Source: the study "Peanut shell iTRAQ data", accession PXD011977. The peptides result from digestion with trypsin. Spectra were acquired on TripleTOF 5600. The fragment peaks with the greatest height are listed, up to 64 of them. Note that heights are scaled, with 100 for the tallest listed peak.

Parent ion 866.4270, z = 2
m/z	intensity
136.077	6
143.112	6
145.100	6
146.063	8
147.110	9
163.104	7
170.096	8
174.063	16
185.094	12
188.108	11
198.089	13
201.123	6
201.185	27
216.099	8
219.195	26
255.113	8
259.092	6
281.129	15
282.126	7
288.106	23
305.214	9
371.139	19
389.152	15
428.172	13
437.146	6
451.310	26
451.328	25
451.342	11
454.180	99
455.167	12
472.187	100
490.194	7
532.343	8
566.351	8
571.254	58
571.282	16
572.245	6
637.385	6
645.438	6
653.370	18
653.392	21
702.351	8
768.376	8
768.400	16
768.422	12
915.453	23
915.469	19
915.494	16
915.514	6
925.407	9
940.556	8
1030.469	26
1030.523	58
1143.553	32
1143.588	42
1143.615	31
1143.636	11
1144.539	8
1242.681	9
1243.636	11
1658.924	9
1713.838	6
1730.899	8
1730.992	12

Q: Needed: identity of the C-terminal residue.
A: Lysine [K].

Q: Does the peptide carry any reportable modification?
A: Yes. To report: acetylation on the N-terminus and an iTRAQ 8-plex tag on K12.

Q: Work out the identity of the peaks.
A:
146.063 → a1
288.106 → b2
305.214 → whole tag
371.139 → b3-H2O
389.152 → b3
451.310 → y1
472.187 → b4-H2O
490.194 → b4
566.351 → y2
571.254 → b5-H2O
572.245 → b5-NH3
653.370 → y3
702.351 → b6
768.400 → y4
915.469 → y5
1143.588 → y7

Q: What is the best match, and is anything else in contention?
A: (+42.01)-MNTTVLDFDSDK(+304.21) (0.99)

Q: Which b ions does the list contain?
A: b2, b3, b4 and b6.

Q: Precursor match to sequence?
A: We calculate m/z 866.4243, so the error is +3.2 ppm.

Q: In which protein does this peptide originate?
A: DNA replication licensing factor MCM7 (Ahy_A06g027112, A0A445CMT0), residues 594 to 605 (shared; other genes: 1).